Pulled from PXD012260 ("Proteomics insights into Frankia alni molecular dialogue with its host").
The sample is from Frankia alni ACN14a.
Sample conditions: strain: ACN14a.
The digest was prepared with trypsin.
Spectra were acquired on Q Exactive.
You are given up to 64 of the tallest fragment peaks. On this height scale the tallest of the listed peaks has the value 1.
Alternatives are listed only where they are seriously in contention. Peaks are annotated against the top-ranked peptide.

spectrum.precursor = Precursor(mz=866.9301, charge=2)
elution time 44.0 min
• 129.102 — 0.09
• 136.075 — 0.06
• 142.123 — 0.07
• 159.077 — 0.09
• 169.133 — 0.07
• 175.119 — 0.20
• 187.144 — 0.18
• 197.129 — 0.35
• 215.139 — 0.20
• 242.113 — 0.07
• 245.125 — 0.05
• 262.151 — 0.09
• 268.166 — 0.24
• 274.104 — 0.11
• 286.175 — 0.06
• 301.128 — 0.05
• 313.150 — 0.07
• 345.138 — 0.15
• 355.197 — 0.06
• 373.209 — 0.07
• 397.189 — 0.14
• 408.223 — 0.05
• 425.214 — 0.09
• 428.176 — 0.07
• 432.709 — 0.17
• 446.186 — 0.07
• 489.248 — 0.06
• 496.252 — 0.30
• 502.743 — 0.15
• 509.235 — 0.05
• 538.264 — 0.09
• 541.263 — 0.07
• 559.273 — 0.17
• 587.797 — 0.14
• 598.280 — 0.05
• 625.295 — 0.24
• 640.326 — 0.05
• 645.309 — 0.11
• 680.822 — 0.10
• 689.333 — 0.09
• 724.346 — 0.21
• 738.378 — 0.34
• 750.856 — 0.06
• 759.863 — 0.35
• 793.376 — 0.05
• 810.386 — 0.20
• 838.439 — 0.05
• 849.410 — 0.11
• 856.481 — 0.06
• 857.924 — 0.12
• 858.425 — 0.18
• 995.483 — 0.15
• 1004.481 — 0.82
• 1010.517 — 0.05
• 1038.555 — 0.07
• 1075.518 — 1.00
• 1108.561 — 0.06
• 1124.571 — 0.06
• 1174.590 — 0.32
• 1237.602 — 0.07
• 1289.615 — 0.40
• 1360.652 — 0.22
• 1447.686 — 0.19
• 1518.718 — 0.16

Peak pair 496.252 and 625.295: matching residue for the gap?
That is a gap of 129.043, so it matches glutamate (E) (residue mass 129.043).

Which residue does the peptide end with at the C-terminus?
The residue is arginine (R).

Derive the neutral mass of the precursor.
The expression (m/z − 1.00728) × 2 evaluates to 1731.846 Da.

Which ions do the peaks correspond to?
175.12 y(1)
262.15 y(2)
425.21 y(3)
496.25 y(4)
625.30 y(5)
738.38 y(6)
1004.48 y(8)
502.74 y(8)++
1075.52 y(9)
538.26 y(9)++
1174.59 y(10)
587.80 y(10)++
1289.62 y(11)
645.31 y(11)++
1360.65 y(12)
680.82 y(12)++
1447.69 y(13)
724.35 y(13)++
1518.72 y(14)
759.86 y(14)++
810.39 y(15)++
215.14 b(2)
286.18 b(3)
373.21 b(4)
559.27 b(6)
995.48 b(10)
1108.56 b(11)
1237.60 b(12)
245.13 y(2)-NH3
849.41 y(7)-H2O
750.86 y(14)-H2O++
197.13 b(2)-H2O
268.17 b(3)-H2O
355.20 b(4)-H2O
541.26 b(6)-H2O
640.33 b(7)-H2O
187.14 a(2)
857.92 precursor-H2O++
858.43 precursor-NH3++
159.08 AS internal
274.10 SAD internal
345.14 ASAD internal
509.24 HEIE internal
136.08 imm. Y

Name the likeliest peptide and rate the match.
1) LTASADVAHEIEAYSR, 0.99

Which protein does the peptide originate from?
DUF3501 domain-containing protein (FRAAL5115, Q0RFI8), residues 64 to 79.

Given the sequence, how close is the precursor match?
Calculated m/z 866.9287 implies an error of +1.7 ppm.

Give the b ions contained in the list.
b2, b3, b4, b6, b10, b11 and b12.

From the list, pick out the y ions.
y1, y2, y3, y4, y5, y6, y8, y9, y10, y11, y12, y13, y14 and y15.